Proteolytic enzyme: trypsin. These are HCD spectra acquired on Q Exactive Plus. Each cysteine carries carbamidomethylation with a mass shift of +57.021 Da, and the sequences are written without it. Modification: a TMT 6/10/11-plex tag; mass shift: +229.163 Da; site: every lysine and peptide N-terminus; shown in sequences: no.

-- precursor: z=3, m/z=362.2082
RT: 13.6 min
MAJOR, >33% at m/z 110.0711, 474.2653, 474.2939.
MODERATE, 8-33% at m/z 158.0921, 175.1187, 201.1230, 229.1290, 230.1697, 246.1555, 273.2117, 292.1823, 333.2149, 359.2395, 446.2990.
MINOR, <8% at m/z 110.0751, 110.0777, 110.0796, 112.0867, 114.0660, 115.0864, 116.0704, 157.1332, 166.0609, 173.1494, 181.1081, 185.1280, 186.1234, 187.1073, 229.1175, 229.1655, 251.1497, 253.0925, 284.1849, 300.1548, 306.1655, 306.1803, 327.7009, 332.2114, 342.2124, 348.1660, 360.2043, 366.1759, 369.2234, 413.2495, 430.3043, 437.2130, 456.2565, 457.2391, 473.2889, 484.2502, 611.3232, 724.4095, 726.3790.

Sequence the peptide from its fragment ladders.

Given a precursor m/z of 362.2082 and a charge of 3+, the neutral mass equals 1083.603 Da.

Reading from the C-terminal end, the y series starts at water plus a proton (19.018):
y1 175.1187: +156.1009 = R
y2 246.1555: +71.0368 = A
y3 359.2395: +113.0840 = L/I
y4 474.2653: +115.0258 = D
y5 611.3232: +137.0579 = H
y6 724.4095: +113.0863 = L/I
MH+ - last y ion: 360.20 = M with the terminal +229.16

b series, N-terminal residue first, counted from a proton (1.007):
b2 474.2939: +473.2866 = a mass that would fit F + P, or L/I + M, after taking off the terminal +229.16
b4 726.3790: +252.0851 = a mass that would fit D + H
Delta mass, final b ion to full peptide (MH+ minus water): 340.22 = an unresolved gap

The spectrum is assigned to MLHDIAR, calculated mass 1083.606 Da. The mass differences alone cannot distinguish L from I.

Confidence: 0.99
Peak annotations:
110.07: immonium H
474.29: b2
474.27: y4
359.24: y3
175.12: y1
230.17: tag ion
333.21: a1
446.30: a2
229.13: y2-NH3
246.16: y2
201.12: internal DI-CO
158.09: y1-NH3
611.32: y5
229.12: internal DI
306.17: y5^2
253.09: internal HD
457.24: y4-NH3
306.18: b3^2
366.18: internal LHD
112.09: immonium R-NH3
724.41: y6
342.21: y3-NH3
185.13: internal IA
300.15: internal DIA
726.38: b4
157.13: internal IA-CO
456.26: y4-H2O
251.15: internal LH
437.21: internal HDIA